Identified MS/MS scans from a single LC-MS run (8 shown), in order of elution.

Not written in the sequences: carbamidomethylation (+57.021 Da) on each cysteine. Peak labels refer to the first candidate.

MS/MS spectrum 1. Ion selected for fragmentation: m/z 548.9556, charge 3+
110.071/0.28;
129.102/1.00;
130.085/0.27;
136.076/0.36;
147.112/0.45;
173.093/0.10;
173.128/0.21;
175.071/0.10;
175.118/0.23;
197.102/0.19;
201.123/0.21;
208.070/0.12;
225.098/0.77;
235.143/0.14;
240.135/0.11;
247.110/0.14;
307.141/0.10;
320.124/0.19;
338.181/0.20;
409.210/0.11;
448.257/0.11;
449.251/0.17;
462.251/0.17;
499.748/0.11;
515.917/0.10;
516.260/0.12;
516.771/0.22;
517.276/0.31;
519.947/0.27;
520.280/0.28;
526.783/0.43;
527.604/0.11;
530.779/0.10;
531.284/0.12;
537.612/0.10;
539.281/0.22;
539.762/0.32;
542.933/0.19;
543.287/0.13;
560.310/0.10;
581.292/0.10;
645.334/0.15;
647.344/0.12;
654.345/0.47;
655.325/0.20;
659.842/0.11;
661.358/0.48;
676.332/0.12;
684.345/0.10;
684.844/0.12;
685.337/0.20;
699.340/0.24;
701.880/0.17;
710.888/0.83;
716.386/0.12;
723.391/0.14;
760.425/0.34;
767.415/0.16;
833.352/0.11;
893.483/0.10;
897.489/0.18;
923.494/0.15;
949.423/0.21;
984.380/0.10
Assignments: imm H at 110.071, y1-H2O at 129.102, y1-NH3 at 130.085, y1 at 147.112, a2 at 197.102, b2 at 225.098, b3 at 338.181, y13(3+) at 519.947, y13(3+) isotope at 520.280, b9(2+) at 530.779, b9(2+) isotope at 531.284, precursor-NH3(3+) at 543.287, y9(2+) at 560.310, y11-H2O(2+) at 645.334, y11(2+) at 654.345, y12-H2O(2+) at 701.880, y12(2+) at 710.888
Proposed sequence: SHLSTHQRIHTAEK
Match probability: 0.90
Modifications: none | Matched intensity: 41% | Measured neutral mass: 1643.845 Da

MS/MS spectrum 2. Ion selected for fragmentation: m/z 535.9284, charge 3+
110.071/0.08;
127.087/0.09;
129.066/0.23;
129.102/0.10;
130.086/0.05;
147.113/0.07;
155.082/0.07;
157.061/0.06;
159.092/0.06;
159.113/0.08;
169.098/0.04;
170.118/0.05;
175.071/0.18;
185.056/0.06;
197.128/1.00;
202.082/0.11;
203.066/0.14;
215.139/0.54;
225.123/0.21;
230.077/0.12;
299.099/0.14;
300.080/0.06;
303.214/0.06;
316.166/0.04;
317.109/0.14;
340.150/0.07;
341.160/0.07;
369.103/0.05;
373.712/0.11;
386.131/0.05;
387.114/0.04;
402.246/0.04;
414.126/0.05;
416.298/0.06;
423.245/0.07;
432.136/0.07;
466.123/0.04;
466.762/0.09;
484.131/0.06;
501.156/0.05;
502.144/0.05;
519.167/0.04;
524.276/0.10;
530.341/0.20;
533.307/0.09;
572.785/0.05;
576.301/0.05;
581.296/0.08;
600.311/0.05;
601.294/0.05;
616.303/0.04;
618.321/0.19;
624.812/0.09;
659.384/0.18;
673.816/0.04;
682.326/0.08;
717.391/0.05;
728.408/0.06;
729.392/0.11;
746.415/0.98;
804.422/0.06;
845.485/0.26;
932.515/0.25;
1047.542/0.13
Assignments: y1-H2O at 129.102, y1-NH3 at 130.086, y1 at 147.113, DS-CO internal at 175.071, DS-H2O internal at 185.056, SN internal at 202.082, DS internal at 203.066, a2 at 215.139, b2-H2O at 225.123, ND internal at 230.077, DSN-H2O internal at 299.099, y2 at 303.214, DSN internal at 317.109, b3-H2O at 340.150, y6(2+) at 373.712, y3 at 416.298, y7(2+) at 423.245, DSND internal at 432.136, y8(2+) at 466.762, y9(2+) at 524.276, y4 at 530.341, y10-NH3(2+) at 572.785, y10(2+) at 581.296, y11-NH3(2+) at 616.303, y11(2+) at 624.812, y5 at 659.384, y12-NH3(2+) at 673.816, y12(2+) at 682.326, y6-H2O at 728.408, y6-NH3 at 729.392, y6 at 746.415, y7 at 845.485, y8 at 932.515, y9 at 1047.542
Proposed sequence: EIDSNDSVSENLRK
Match probability: 0.99
Modifications: none | Matched intensity: 63% | Measured neutral mass: 1604.763 Da

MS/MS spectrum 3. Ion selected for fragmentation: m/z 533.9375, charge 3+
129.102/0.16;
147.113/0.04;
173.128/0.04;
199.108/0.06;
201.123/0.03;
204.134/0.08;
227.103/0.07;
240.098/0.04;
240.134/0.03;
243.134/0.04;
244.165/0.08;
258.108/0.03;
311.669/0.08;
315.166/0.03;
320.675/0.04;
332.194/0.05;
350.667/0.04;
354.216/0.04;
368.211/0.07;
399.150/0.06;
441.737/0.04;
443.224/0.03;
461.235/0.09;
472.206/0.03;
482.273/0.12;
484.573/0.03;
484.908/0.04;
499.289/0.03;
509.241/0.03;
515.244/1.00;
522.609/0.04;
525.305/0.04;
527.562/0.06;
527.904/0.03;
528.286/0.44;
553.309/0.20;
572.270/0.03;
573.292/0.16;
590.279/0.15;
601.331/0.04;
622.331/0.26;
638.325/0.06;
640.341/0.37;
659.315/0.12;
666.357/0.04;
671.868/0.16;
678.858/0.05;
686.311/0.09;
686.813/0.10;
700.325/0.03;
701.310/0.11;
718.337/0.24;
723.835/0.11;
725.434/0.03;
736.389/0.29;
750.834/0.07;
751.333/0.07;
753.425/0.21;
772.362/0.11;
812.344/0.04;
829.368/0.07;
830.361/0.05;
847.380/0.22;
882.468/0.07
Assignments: y1-H2O at 129.102, y1 at 147.113, SL-CO internal at 173.128, EP-CO internal at 199.108, SL internal at 201.123, y2 at 204.134, EP internal at 227.103, EQ-H2O internal at 240.098, LE internal at 243.134, EQ internal at 258.108, b6-H2O(2+) at 311.669, y3-NH3 at 315.166, b6(2+) at 320.675, y3 at 332.194, y6-H2O(2+) at 350.667, b7-H2O(2+) at 368.211, b8(2+) at 441.737, y4-H2O at 443.224, y4 at 461.235, b4 at 482.273, y9-H2O(2+) at 515.244, b5 at 553.309, y5-H2O at 572.270, y5 at 590.279, b6-H2O at 622.331, b6 at 640.341, y6-H2O at 700.325, y6-NH3 at 701.310, y6 at 718.337, a7 at 725.434, b7 at 753.425, y7-H2O at 829.368, y7-NH3 at 830.361, y7 at 847.380, b8 at 882.468
Proposed sequence: REPVASLEQEEQGK
Match probability: 0.99
Modifications: none | Matched intensity: 63% | Measured neutral mass: 1598.791 Da

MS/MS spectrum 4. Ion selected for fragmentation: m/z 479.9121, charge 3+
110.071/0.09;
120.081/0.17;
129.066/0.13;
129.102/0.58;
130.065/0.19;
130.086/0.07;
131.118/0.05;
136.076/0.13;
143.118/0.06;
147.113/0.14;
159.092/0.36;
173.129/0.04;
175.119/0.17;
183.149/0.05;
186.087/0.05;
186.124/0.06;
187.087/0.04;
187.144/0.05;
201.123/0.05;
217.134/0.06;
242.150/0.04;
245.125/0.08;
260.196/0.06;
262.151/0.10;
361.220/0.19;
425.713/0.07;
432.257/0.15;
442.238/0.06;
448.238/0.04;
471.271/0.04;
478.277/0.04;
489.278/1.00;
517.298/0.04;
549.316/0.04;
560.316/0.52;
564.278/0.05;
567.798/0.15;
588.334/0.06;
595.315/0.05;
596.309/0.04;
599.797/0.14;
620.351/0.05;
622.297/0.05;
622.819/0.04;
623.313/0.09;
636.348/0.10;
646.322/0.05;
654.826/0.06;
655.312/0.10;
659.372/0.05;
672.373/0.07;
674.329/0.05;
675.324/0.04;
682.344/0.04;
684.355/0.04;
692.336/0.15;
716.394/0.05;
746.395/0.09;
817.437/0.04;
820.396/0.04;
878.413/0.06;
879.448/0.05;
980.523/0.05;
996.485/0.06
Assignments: b2 at 129.066, imm Y at 136.076, imm W at 159.092, y1 at 175.119, GQ internal at 186.087, GK internal at 186.124, y2-NH3 at 245.125, y2 at 262.151, y3 at 361.220, y4 at 432.257, b5 at 442.238, y5-H2O at 471.271, y5 at 489.278, y6 at 560.316, b7-H2O at 674.329, b7 at 692.336, y7 at 746.395, b8 at 878.413, y9 at 996.485
Proposed sequence: AGQGKSYWAGAVSR
Match probability: 0.99
Modifications: none | Matched intensity: 50% | Measured neutral mass: 1436.714 Da

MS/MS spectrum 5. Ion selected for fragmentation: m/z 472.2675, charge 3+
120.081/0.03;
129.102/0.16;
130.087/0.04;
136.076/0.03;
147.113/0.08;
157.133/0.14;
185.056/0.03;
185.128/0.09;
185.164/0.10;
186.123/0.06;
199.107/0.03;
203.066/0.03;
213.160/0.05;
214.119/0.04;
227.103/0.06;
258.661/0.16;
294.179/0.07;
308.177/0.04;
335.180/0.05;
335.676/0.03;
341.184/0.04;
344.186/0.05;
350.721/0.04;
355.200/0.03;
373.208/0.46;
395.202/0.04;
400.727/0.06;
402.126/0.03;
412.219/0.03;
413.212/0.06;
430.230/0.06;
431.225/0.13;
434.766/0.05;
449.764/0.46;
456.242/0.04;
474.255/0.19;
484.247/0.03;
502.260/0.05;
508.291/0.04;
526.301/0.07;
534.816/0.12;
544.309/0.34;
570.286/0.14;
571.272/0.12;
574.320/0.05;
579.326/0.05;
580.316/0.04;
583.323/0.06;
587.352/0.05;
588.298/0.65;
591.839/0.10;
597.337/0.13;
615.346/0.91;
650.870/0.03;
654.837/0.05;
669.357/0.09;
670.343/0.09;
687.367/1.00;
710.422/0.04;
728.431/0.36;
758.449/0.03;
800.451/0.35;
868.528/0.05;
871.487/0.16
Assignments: y1-H2O at 129.102, y1-NH3 at 130.087, y1 at 147.113, LA-CO internal at 157.133, LA internal at 185.128, IV-CO internal at 185.164, b2 at 186.123, TP internal at 199.107, IV internal at 213.160, VN internal at 214.119, PE internal at 227.103, b7(2+) at 308.177, y6-H2O(2+) at 335.180, y6-NH3(2+) at 335.676, y6(2+) at 344.186, y3-H2O at 355.200, y3 at 373.208, y7(2+) at 400.727, VNTP internal at 412.219, b5-H2O at 413.212, b5 at 431.225, y4-H2O at 456.242, y4 at 474.255, b6-H2O at 526.301, b6 at 544.309, y5-H2O at 570.286, y5-NH3 at 571.272, a7 at 587.352, y5 at 588.298, b7-H2O at 597.337, b7 at 615.346, y6-H2O at 669.357, y6-NH3 at 670.343, y6 at 687.367, b8-H2O at 710.422, b8 at 728.431, y7 at 800.451, y8 at 871.487
Proposed sequence: GKGSTLAIVNTPEK
Match probability: 0.99
Modifications: none | Matched intensity: 79% | Measured neutral mass: 1413.781 Da

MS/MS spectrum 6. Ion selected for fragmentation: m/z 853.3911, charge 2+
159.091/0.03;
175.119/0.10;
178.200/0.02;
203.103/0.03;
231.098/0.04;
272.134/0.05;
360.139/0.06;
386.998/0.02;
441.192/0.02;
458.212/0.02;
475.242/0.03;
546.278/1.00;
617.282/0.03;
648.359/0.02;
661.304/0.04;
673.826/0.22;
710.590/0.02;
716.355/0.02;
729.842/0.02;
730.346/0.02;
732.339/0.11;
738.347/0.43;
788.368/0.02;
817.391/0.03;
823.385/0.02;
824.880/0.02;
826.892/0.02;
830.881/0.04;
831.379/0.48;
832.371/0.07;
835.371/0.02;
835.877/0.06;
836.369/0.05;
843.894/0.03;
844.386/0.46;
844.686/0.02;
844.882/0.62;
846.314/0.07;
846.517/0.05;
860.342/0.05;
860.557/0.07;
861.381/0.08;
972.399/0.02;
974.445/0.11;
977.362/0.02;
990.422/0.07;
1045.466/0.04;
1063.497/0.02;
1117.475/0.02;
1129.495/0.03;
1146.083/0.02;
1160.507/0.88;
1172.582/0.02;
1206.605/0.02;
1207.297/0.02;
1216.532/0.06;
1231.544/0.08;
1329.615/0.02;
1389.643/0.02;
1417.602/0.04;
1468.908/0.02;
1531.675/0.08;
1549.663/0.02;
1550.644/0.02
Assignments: imm W at 159.091, y1 at 175.119, a2 at 203.103, b2 at 231.098, y2-NH3 at 272.134, b3 at 360.139, y3-NH3 at 458.212, y3 at 475.242, y4 at 546.278, y10(2+) at 617.282, y5 at 661.304, y11(2+) at 673.826, b6 at 716.355, y12-NH3(2+) at 729.842, y12-NH3(2+) isotope at 730.346, y6 at 732.339, y12(2+) at 738.347, precursor-H2O(2+) at 844.386, precursor-NH3(2+) at 844.882, y7 at 861.381, b8 at 974.445, y8 at 990.422, b9 at 1045.466, y9-NH3 at 1129.495, b10 at 1160.507, y10-NH3 at 1216.532, b11 at 1231.544, y11-NH3 at 1329.615, b13 at 1531.675
Proposed sequence: TEELSREEADAWNR
Match probability: 0.99
Modifications: none | Matched intensity: 77% | Measured neutral mass: 1704.768 Da

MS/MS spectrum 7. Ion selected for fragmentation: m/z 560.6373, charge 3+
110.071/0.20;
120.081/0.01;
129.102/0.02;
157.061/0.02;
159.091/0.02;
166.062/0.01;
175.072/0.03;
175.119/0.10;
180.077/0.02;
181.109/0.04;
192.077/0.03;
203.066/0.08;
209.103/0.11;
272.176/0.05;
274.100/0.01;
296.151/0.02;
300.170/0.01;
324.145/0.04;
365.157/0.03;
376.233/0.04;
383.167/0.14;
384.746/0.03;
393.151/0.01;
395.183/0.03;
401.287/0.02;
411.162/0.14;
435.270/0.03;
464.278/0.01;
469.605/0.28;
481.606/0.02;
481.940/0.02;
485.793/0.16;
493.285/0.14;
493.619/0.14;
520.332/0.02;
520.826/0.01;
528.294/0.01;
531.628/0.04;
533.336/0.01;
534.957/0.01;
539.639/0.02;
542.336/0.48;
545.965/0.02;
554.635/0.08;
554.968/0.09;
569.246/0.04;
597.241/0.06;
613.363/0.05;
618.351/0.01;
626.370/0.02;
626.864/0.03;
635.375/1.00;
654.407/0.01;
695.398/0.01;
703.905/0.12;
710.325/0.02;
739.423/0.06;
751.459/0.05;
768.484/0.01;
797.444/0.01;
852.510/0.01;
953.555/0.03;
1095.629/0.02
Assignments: imm H at 110.071, imm W at 159.091, a2 at 175.072, y1 at 175.119, AH-CO internal at 181.109, b2 at 203.066, AH internal at 209.103, WI-CO internal at 272.176, b3 at 274.100, HW-CO internal at 296.151, WI internal at 300.170, HW internal at 324.145, y6-NH3(2+) at 376.233, a4 at 383.167, y6(2+) at 384.746, b4-H2O at 393.151, AHW internal at 395.183, y3 at 401.287, b4 at 411.162, y7(2+) at 435.270, y11(3+) at 469.605, y8(2+) at 485.793, y12(3+) at 493.285, y12(3+) isotope at 493.619, y13(3+) at 531.628, y9-H2O(2+) at 533.336, y9(2+) at 542.336, precursor-H2O(3+) at 554.635, precursor-H2O(3+) isotope at 554.968, a5 at 569.246, b5 at 597.241, y10-H2O(2+) at 626.370, y10-NH3(2+) at 626.864, y10(2+) at 635.375, y5-NH3 at 654.407, y11-NH3(2+) at 695.398, y11(2+) at 703.905, b6 at 710.325, y12(2+) at 739.423, y6-NH3 at 751.459, y6 at 768.484, y7-NH3 at 852.510, y8-NH3 at 953.555
Proposed sequence: SDAHWITTPNRLLR
Match probability: 0.99
Modifications: none | Matched intensity: 91% | Measured neutral mass: 1678.890 Da

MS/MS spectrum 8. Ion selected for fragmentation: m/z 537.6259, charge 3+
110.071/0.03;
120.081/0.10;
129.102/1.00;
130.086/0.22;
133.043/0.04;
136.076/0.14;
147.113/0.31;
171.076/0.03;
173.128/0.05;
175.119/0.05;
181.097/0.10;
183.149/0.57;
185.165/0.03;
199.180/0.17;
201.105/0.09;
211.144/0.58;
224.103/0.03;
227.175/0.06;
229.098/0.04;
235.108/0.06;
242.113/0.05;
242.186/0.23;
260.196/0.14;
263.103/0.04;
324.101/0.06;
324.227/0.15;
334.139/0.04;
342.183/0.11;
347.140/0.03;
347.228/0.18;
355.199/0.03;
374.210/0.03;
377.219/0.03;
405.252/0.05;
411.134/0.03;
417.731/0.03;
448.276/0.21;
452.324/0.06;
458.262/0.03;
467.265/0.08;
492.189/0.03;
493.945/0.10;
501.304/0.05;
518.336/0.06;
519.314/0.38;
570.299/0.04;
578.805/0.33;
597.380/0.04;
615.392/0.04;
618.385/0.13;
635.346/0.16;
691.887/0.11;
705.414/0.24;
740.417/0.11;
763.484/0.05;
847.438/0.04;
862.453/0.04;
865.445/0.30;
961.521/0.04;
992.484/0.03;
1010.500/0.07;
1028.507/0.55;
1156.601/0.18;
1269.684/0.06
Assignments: y1-H2O at 129.102, y1-NH3 at 130.086, imm C(cam) at 133.043, imm Y at 136.076, y1 at 147.113, PL-CO internal at 183.149, LL-CO internal at 199.180, a2 at 201.105, PL internal at 211.144, LL internal at 227.175, b2 at 229.098, y2-H2O at 242.186, y2 at 260.196, YC internal at 324.101, PLL internal at 324.227, b3 at 342.183, CSV internal at 347.140, y3 at 347.228, LKY internal at 405.252, YCS internal at 411.134, y4 at 448.276, PLLK internal at 452.324, y13(3+) at 493.945, y5-H2O at 501.304, LLKY internal at 518.336, y5 at 519.314, y10(2+) at 578.805, y6 at 618.385, y11(2+) at 635.346, y12(2+) at 691.887, y7 at 705.414, y13(2+) at 740.417, y8-H2O at 847.438, y8 at 865.445, y9-H2O at 1010.500, y9 at 1028.507, y10 at 1156.601, y11 at 1269.684
Proposed sequence: MPLLKYCSVATSLK
Match probability: 0.99
Modifications: only the fixed ones | Matched intensity: 86% | Measured neutral mass: 1609.856 Da

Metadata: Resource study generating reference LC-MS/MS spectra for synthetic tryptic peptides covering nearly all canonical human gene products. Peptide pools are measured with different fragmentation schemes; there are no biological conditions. Spectra were acquired by HCD fragmentation. Origin: chemical peptide synthesis.